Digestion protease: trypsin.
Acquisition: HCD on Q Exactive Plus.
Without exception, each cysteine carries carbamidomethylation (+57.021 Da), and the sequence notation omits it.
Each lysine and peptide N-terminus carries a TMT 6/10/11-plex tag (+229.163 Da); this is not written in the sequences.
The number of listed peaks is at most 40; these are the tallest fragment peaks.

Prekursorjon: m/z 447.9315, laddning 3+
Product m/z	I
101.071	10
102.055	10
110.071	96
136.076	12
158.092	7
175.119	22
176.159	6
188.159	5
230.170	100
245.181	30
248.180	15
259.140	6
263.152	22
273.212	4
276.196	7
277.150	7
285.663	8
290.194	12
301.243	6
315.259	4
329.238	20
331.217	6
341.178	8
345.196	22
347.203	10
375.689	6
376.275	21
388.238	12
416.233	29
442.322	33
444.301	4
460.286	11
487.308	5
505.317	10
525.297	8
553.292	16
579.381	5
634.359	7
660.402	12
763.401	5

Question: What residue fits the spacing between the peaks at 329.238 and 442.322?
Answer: The match is leucine or isoleucine (L/I): gap 113.084, residue mass 113.084.

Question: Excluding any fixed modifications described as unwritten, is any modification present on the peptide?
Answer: No reportable modification.

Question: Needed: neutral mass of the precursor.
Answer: Computed: 1340.773 Da. Method: (m/z − 1.00728) × 3.

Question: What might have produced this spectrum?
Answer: VLHEEEK (0.99)

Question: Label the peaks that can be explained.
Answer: 230.170 whole tag, 110.071 imm H, 442.322 b2, 376.275 y1, 329.238 b1, 290.194 b3^2, 102.055 imm E, 505.317 y2, 634.359 y3, 301.243 a1, 579.381 b3, 487.308 y2-H2O, 763.401 y4